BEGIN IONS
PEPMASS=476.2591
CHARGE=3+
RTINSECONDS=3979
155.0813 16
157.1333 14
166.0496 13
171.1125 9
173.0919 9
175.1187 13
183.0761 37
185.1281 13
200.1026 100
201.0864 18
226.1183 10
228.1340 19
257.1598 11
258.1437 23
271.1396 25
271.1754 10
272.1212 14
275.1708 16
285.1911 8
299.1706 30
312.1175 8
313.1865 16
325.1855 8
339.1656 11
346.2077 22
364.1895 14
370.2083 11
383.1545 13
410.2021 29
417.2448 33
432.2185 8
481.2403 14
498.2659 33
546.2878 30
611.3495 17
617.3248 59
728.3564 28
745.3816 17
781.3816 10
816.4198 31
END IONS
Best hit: AQVAGAIAQAEAAQK (prob. 0.99)
Chemical formula: C60H103N19O21
Calculated monoisotopic mass: 1425.7576 Da
Explained intensity: 85%
Bonds covered: 11 of 14
Species: Ruegeria pomeroyi
Precursor neutral mass: 1425.755 Da
Marked peaks:
internal-AI-CO	157.1333
internal-VA	171.1125
internal-AE-CO	173.0919
b2-NH3+	183.0761
internal-AI	185.1281
b2+	200.1026
internal-AE	201.0864
internal-QV	228.1340
y2-H2O+	257.1598
y2-NH3+	258.1437
internal-AQA	271.1396
a3+	271.1754
internal-AEA	272.1212
y2+	275.1708
b3+	299.1706
internal-IAQ	313.1865
y3+	346.2077
y7-H2O++	364.1895
b4+	370.2083
b5-NH3+	410.2021
y4+	417.2448
b6-NH3+	481.2403
b6+	498.2659
y5+	546.2878
b7+	611.3495
y6+	617.3248
y7-NH3+	728.3564
y7+	745.3816
y8+	816.4198

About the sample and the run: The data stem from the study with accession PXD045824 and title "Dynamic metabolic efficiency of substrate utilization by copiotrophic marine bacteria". Species in the dataset: Alteromonas macleodii and Ruegeria pomeroyi DSS-3. Experimental condition: strain: DSS-3; material: cells; medium: acetate. The proteins underwent trypsin digestion. Instrument = Orbitrap Fusion.